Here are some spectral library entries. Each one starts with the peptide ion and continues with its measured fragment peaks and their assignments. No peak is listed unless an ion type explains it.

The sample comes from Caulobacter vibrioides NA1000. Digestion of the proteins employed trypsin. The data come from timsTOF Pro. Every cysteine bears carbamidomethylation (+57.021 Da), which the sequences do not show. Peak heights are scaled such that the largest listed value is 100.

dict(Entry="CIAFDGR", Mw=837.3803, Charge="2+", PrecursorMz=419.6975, peak_mz=np.array([246.1243, 329.1511, 345.1542, 477.2058, 494.2392, 548.2554, 565.2723, 589.2479, 678.3551]), I=np.array([15, 8, 5, 6, 27, 6, 100, 5, 29]), annotation=["a2", "y3-H2O", "b3", "y4-NH3", "y4", "y5-NH3", "y5", "b5-H2O", "y6"])
Estimated probability: 85%